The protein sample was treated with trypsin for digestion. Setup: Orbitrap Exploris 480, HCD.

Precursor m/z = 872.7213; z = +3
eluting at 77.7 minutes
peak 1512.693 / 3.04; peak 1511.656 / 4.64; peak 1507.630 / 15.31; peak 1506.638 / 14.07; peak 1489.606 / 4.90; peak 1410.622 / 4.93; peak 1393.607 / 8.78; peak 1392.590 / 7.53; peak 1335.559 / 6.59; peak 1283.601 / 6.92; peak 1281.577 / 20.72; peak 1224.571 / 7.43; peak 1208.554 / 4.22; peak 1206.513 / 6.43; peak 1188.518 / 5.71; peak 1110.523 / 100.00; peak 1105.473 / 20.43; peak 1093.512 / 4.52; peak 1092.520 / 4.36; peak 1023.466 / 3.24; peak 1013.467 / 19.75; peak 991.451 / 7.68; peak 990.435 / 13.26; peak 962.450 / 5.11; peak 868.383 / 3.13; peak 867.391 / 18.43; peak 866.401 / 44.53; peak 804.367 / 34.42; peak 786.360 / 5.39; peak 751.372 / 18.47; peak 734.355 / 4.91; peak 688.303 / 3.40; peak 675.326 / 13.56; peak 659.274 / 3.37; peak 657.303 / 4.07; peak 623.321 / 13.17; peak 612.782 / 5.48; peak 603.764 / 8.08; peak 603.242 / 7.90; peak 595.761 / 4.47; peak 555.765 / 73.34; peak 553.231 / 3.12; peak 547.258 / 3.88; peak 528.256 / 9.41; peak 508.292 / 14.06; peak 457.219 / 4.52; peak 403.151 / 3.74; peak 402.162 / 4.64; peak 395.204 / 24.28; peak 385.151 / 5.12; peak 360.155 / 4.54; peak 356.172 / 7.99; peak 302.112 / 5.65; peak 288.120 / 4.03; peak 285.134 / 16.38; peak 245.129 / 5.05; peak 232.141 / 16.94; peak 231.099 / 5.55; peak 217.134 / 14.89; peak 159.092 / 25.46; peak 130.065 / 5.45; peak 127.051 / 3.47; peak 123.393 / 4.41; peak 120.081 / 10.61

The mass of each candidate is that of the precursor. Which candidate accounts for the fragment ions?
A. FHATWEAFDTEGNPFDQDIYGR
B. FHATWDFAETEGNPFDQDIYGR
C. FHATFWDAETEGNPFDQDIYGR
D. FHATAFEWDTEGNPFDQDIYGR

Answer: D
Totals of matched b and y ions: 25 for A, 24 for B, 24 for C and 28 for D.

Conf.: 99%
Fragment ions:
232.141 y2
395.204 y3
508.292 y4
623.321 y5
751.372 y6
866.401 y7
1013.467 y8
1110.523 y9
555.765 y9²⁺
1224.571 y10
612.782 y10²⁺
1281.577 y11
1410.622 y12
1511.656 y13
285.134 b2
356.172 b3
457.219 b4
528.256 b5
675.326 b6
804.367 b7
990.435 b8
1105.473 b9
553.231 b9²⁺
1206.513 b10
603.764 b10²⁺
1335.559 b11
1392.590 b12
1506.638 b13
734.355 y6-NH3
1092.520 y9-H2O
1093.512 y9-NH3
547.258 y9-NH3²⁺
1393.607 y12-NH3
657.303 b6-H2O
786.360 b7-H2O
1188.518 b10-H2O
659.274 b11-H2O²⁺
1489.606 b13-NH3
962.450 a8
217.134 PF-CO internal
231.099 TE internal
245.129 PF internal
288.120 TEG internal
302.112 WD internal
360.155 PFD internal
402.162 TEGN internal
603.242 PFDQD internal
120.081 imm F
159.092 imm W
1507.630 b13+i